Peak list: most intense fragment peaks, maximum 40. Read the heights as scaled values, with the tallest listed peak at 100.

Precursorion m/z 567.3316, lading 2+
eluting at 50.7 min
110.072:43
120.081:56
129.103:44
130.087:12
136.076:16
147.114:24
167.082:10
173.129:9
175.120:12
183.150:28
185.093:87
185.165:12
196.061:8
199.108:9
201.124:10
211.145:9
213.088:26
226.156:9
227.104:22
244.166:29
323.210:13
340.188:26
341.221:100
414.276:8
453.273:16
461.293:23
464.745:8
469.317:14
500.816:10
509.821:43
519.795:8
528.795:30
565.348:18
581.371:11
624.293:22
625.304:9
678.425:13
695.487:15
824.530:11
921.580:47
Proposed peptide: DPPELIKPPK, 99%
PTMs: none | Calculated monoisotopic mass: 1132.6492 Da | Precursor mass error: -0.5 ppm | Specificity: one end was not made by the enzyme
Annotation:
y1	147.114
y2	244.166
y3	341.221
y4	469.317
y6	695.487
y7	824.530
y8	921.580
y8++	461.293
y9++	509.821
b2	213.088
y1-H2O	129.103
y1-NH3	130.087
y2-H2O	226.156
y3-H2O	323.210
y9-H2O++	500.816
a2	185.093
internal-PE-CO	199.108
internal-PE	227.104
internal-PEL	340.188
internal-PELI	453.273
internal-PELIK	581.371
internal-PPELIK	678.425

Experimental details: Protease used: trypsin. Fragmentation = HCD.